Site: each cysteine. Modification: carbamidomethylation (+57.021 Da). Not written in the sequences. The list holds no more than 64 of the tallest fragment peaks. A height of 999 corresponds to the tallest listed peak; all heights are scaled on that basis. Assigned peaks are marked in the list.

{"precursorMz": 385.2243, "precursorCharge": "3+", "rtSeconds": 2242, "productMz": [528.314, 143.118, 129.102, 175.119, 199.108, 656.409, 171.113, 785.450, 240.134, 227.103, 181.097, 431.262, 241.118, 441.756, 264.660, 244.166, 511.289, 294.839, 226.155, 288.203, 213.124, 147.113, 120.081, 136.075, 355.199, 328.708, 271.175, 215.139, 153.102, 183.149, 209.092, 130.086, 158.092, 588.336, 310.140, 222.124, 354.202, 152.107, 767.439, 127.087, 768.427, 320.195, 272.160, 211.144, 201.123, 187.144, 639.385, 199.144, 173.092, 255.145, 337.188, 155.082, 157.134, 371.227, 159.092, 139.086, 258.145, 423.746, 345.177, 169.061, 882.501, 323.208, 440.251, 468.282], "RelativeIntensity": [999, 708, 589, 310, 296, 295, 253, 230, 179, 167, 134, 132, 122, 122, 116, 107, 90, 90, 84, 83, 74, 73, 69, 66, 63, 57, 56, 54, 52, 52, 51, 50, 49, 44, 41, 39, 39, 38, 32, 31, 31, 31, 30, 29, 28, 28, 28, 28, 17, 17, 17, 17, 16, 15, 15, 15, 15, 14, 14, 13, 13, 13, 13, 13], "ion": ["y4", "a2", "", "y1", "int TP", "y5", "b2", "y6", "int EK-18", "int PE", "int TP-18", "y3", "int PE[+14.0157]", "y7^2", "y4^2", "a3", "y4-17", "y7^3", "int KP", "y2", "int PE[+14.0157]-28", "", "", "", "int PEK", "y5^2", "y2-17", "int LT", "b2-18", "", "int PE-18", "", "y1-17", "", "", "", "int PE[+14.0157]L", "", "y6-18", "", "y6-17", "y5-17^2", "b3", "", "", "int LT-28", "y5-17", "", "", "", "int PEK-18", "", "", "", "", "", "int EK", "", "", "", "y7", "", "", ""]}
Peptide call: GLTPEKPE[+14.0157]LR
Est. probability: 90%
Modifications: methylation on E8; Monoisotopic mass: 1152.6503 Da; Mass error: +0.7 ppm; Explained intensity: 79%; Backbone bonds with an ion: 8 of 9; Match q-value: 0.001; Protein match: Pyruvate ferredoxin/flavodoxin oxidoreductase family protein (TDE_0665, Q73PY0); Taxon: Treponema denticola; Neutral mass: 1152.651 Da; Order not shown by the fragments: G1-L2

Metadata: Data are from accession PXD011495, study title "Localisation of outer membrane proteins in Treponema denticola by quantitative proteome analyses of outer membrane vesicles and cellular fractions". In terms of species, the sample is from Treponema denticola ATCC 35405. Recorded for this sample: strain: ATCC 35405. The protease here was trypsin. MS/MS acquired on Q Exactive.